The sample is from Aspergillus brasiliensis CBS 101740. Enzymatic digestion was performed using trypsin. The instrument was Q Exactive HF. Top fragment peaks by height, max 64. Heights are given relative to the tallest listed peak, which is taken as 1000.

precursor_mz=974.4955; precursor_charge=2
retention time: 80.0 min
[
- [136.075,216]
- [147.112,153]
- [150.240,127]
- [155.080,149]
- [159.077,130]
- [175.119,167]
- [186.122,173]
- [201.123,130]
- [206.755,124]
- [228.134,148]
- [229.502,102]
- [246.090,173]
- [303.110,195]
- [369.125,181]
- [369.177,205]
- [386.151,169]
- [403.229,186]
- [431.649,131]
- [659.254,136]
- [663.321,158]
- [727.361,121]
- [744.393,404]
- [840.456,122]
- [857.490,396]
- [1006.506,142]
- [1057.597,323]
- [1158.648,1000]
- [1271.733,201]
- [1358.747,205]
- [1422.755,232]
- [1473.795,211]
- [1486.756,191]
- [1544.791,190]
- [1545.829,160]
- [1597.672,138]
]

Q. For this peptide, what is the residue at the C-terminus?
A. Lysine [K].

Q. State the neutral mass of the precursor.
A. The neutral mass is 1946.976 Da, from (m/z − 1.00728) × 2.

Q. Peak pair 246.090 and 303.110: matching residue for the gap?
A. The spacing comes out at 57.020. That corresponds to glycine (G), residue mass 57.021.

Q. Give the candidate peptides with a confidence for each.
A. MNGTADSITSIINNLNAAK (99%)

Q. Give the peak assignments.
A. 147.112 (y1), 403.229 (y4), 744.393 (y7), 857.490 (y8), 1057.597 (y10), 1158.648 (y11), 1271.733 (y12), 1358.747 (y13), 1473.795 (y14), 246.090 (b2), 303.110 (b3), 201.123 (y2-NH3), 727.361 (y7-NH3), 840.456 (y8-NH3), 386.151 (b4-H2O), 659.254 (b7-H2O), 159.077 (internal-GT), 228.134 (internal-IN)

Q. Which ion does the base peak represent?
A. The ion at m/z 1158.648 is y11, corresponding to the last 11 residues (TSIINNLNAAK), charge 1+.

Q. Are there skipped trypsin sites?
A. No.

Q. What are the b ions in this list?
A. b2 and b3.

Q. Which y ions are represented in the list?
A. y1, y4, y7, y8, y10, y11, y12, y13 and y14.